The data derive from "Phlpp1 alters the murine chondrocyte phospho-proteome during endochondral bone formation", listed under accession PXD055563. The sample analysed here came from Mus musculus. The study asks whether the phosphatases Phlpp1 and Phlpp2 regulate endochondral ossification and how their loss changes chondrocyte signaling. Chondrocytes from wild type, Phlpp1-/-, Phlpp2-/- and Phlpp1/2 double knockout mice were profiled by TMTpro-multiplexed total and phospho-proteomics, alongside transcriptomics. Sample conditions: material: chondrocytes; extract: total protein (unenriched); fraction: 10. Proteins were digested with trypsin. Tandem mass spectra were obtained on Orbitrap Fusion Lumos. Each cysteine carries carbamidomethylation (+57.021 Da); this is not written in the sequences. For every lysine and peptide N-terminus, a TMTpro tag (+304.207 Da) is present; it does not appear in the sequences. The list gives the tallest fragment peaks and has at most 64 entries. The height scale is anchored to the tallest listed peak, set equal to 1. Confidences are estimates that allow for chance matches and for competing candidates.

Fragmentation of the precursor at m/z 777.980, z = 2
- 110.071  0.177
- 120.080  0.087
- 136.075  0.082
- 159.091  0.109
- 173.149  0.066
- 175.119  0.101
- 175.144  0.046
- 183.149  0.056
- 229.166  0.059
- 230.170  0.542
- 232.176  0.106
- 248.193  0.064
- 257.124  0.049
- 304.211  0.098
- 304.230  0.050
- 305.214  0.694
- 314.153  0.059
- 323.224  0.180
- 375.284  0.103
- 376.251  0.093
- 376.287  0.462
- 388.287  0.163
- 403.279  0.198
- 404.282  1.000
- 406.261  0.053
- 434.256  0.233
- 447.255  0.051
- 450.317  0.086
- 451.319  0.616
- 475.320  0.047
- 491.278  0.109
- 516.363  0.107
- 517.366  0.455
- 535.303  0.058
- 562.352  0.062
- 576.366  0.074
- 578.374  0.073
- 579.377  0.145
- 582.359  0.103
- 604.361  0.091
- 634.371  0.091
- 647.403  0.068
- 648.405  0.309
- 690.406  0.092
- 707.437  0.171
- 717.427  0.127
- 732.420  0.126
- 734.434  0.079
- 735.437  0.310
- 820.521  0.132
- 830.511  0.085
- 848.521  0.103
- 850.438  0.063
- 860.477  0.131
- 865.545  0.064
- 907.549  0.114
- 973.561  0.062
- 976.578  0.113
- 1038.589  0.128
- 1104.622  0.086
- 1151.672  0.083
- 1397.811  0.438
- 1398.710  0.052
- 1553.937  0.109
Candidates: {"VIMSLQQK": 0.99}
Bonds covered: 7 of 7 | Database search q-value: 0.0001 | Protein: Calpain-6 (Capn6, O35646) | Taxon: Mus musculus | Observed mass: 1553.945 Da
Matched peaks:
- 110.071  0.177 (none)
- 120.080  0.087 (none)
- 136.075  0.082 (none)
- 159.091  0.109 (none)
- 173.149  0.066 (none)
- 175.119  0.101 (none)
- 175.144  0.046 (none)
- 183.149  0.056 (none)
- 229.166  0.059 (none)
- 230.170  0.542 (none)
- 232.176  0.106 (none)
- 248.193  0.064 (none)
- 257.124  0.049 (int QQ)
- 304.211  0.098 (none)
- 304.230  0.050 (none)
- 305.214  0.694 (cleaved tag)
- 314.153  0.059 (none)
- 323.224  0.180 (none)
- 375.284  0.103 (none)
- 376.251  0.093 (none)
- 376.287  0.462 (a1)
- 388.287  0.163 (none)
- 403.279  0.198 (none)
- 404.282  1.000 (b1)
- 406.261  0.053 (none)
- 434.256  0.233 (none)
- 447.255  0.051 (none)
- 450.317  0.086 (none)
- 451.319  0.616 (y1)
- 475.320  0.047 (none)
- 491.278  0.109 (none)
- 516.363  0.107 (none)
- 517.366  0.455 (b2)
- 535.303  0.058 (none)
- 562.352  0.062 (y2-NH3)
- 576.366  0.074 (none)
- 578.374  0.073 (none)
- 579.377  0.145 (y2)
- 582.359  0.103 (none)
- 604.361  0.091 (none)
- 634.371  0.091 (none)
- 647.403  0.068 (none)
- 648.405  0.309 (b3)
- 690.406  0.092 (y3-NH3)
- 707.437  0.171 (y3)
- 717.427  0.127 (b4-H2O)
- 732.420  0.126 (none)
- 734.434  0.079 (none)
- 735.437  0.310 (b4)
- 820.521  0.132 (y4)
- 830.511  0.085 (b5-H2O)
- 848.521  0.103 (b5)
- 850.438  0.063 (none)
- 860.477  0.131 (none)
- 865.545  0.064 (none)
- 907.549  0.114 (y5)
- 973.561  0.062 (none)
- 976.578  0.113 (b6)
- 1038.589  0.128 (y6)
- 1104.622  0.086 (none)
- 1151.672  0.083 (y7)
- 1397.811  0.438 (none)
- 1398.710  0.052 (none)
- 1553.937  0.109 (none)